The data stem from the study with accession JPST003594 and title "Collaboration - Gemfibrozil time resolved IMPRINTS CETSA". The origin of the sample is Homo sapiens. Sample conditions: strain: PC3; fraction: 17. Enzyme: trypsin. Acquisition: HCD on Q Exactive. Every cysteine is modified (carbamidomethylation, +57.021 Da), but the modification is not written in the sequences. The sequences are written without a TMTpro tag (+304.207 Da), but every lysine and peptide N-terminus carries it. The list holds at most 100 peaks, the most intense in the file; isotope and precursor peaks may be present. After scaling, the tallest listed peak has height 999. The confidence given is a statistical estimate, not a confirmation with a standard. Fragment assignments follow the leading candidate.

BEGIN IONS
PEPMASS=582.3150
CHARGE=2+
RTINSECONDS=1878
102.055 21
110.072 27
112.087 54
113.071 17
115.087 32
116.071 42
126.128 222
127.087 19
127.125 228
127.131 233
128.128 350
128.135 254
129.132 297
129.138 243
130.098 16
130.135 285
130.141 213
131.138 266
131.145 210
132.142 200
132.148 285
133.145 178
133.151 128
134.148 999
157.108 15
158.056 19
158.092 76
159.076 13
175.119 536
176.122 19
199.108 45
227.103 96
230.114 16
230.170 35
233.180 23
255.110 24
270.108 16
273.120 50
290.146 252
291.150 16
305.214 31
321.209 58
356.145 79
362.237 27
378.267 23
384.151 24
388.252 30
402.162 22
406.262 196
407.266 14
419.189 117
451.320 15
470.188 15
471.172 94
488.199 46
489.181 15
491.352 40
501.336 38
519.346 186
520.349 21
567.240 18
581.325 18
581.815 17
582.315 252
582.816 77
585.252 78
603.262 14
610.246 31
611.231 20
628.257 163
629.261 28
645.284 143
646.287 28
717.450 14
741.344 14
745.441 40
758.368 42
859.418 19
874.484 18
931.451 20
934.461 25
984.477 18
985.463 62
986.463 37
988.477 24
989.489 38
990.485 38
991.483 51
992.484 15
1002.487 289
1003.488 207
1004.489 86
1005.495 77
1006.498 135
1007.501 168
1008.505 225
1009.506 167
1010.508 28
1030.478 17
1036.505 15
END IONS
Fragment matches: {"175.119": "y1", "290.146": "y2", "419.189": "y3", "645.284": "y5", "758.368": "y6", "406.262": "b1", "519.346": "b2", "745.441": "b4", "874.484": "b5", "157.108": "y1-H2O", "158.092": "y1-NH3", "273.120": "y2-NH3", "402.162": "y3-NH3", "628.257": "y5-NH3", "741.344": "y6-NH3", "501.336": "b2-H2O", "378.267": "a1", "491.352": "a2", "717.450": "a4", "582.315": "prec 2+", "199.108": "internal-PE-CO", "227.103": "internal-PE", "356.145": "internal-PEE", "471.172": "internal-PEED", "102.055": "immonium E", "112.087": "immonium R-NH3", "305.214": "cleaved tag", "126.128": "reporter ion", "127.125": "reporter ion", "127.131": "reporter ion", "128.128": "reporter ion", "128.135": "reporter ion", "129.132": "reporter ion", "129.138": "reporter ion", "130.135": "reporter ion", "130.141": "reporter ion", "131.138": "reporter ion", "131.145": "reporter ion", "132.142": "reporter ion", "132.148": "reporter ion", "133.145": "reporter ion", "133.151": "reporter ion", "134.148": "reporter ion", "176.122": "y1 iso1", "291.150": "y2 iso1", "407.266": "b1 iso1", "520.349": "b2 iso1", "582.816": "prec 2+ iso1", "629.261": "y5-NH3 iso1", "646.287": "y5 iso1"}
ID: TIPEEDR 0.99
PTMs: only the fixed ones
Molecular formula: C43[13C]7H83N11[15N]2O18
Precursor mass error: -0.0 ppm
Cleavages seen: 5 of 6
Species: Homo sapiens
Precursor neutral mass: 1162.615 Da
Specificity: one end was not made by the enzyme
Residues whose order the peaks leave open: P3-E4